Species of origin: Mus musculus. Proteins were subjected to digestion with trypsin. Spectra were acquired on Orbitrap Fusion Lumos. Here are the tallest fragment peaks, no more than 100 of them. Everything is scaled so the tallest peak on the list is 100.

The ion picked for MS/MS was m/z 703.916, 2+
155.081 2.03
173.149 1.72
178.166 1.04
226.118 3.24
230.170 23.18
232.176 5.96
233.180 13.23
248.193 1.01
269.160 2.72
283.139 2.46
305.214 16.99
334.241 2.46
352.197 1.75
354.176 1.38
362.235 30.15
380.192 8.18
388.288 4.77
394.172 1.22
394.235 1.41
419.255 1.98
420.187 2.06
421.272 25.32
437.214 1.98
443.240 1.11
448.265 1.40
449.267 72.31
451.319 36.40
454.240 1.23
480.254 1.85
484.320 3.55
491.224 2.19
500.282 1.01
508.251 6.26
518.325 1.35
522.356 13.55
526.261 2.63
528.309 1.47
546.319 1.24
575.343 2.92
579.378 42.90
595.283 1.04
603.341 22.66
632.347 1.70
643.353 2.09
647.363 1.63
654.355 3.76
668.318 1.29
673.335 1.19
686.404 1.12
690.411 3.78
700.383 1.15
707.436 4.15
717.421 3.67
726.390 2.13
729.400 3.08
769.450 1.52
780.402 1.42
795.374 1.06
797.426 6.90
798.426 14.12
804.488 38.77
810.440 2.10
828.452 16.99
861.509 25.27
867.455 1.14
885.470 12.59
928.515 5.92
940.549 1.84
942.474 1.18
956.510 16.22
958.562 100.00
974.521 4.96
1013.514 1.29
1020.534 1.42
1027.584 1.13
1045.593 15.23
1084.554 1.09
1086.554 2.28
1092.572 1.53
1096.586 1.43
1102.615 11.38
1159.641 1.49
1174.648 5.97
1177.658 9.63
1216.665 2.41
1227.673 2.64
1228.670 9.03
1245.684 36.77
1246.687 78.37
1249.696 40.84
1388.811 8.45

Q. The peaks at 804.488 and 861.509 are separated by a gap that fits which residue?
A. Gap of 57.021 observed, consistent with residue mass 57.021 for glycine (G).

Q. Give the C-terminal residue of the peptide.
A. Lysine [K].

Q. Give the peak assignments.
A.
958.562,y7
449.267,b2
579.378,y3
804.488,y5
451.319,y1
362.235,b1
421.272,a2
861.509,y6
603.341,b4
305.214,cleaved tag
828.452,b6
956.510,b8
1045.593,y8
522.356,y2
885.470,b7
380.192,internal PGPQ
508.251,internal PGPQGA
928.515,a8
707.436,y4
690.411,y4-NH3
226.118,internal PQ
575.343,a4
283.139,internal GPQ
334.241,a1
810.440,b6-H2O
155.081,internal PG
437.214,internal PGPQG
528.309,b3-H2O
394.235,y5-NH3++
354.176,internal PQGA
518.325,a3
546.319,b3
867.455,b7-H2O
1027.584,y8-H2O

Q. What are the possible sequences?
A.
  (tmtpro)-GSPGPQGAK(tmtpro) (very high)

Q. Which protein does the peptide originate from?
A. Treacle protein (Tcof1, O08784), residues 1241 to 1249.